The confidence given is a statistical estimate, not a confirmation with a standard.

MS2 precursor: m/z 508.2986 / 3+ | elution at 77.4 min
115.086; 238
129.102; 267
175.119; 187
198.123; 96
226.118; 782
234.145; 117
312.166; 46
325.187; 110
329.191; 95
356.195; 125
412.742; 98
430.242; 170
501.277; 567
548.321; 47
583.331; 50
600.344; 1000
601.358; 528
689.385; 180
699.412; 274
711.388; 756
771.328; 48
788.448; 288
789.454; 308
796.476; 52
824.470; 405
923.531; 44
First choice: AIRNGAQIVVATPGR
How sure: 99%
Modifications: none | Cleavages seen: 8 of 14 | Observed mass: 1521.874 Da | Order not fixed by the main ion series: A1-A6, P13-G14
Fragment ions: 175.119 y_1 | 312.166 y_3-NH3 | 329.191 y_3 | 356.195 b_7++ | 412.742 b_8++ | 430.242 y_4 | 501.277 y_5 | 583.331 b_6 | 600.344 y_6 | 699.412 y_7 | 711.388 b_7 | 796.476 a_8 | 824.470 b_8 | 923.531 b_9

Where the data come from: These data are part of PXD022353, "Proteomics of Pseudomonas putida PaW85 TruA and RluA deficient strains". Organism(s): Pseudomonas putida KT2440. Digestion of the proteins employed trypsin. Instrument: LTQ Orbitrap XL.